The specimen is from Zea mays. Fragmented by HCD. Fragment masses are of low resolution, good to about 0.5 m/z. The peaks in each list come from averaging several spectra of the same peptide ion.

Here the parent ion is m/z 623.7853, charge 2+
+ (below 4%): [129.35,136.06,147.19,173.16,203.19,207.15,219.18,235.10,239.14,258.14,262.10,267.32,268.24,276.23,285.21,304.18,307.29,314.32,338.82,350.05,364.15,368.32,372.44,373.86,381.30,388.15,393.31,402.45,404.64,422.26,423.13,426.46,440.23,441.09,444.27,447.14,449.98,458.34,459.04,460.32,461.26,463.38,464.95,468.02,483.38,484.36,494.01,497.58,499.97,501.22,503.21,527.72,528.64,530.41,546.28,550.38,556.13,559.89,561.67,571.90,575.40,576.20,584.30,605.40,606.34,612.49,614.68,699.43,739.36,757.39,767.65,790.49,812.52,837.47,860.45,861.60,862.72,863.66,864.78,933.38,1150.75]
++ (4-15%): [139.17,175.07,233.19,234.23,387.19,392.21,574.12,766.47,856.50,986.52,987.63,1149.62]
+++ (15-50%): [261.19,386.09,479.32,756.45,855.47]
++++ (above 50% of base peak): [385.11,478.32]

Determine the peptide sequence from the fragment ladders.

Neutral precursor mass: 1245.556 Da, from m/z 623.7853 at charge 2+.

Series: y; read from: C-terminus; start: water plus a proton (19.018):
y1 175.07: +156.05 = R
y? 612.49: +437.42 = a gap (residues unknown)
y? 699.43: +86.94 = S
y? 756.45: +57.02 = G
y? 855.47: +99.02 = V
y? 986.52: +131.05 = M
y? 1149.62: +163.10 = Y
Last y -> MH+ (whole peptide): 96.94 = P

The b series goes from the N-terminus, and its starting value is a proton (1.007):
b2 261.19: +260.18 = a gap (could be E + M, or F + L/I, or L/I + M(+15.99), or P + Y, in either order)
b3 392.21: +131.02 = M

These steps get as far as PYMVGS[437.42 Da]R, leaving the gaps open.

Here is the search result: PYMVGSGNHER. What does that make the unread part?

- GNHE: calculated 437.166, observed 437.42
The peptide's calculated mass is 1245.556 Da.

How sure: 0.99
Fragment ions:
136.06  imm(Y)
175.07  y1
233.19  a2
261.19  b2
392.21  b3
393.31  b3 M+1
463.38  a4
494.01  y9^2
575.40  y10^2
612.49  y5
699.43  y6
756.45  y7
757.39  y7 M+1
855.47  y8
856.50  y8 M+1
986.52  y9
987.63  y9 M+1
1149.62  y10
1150.75  y10 M+1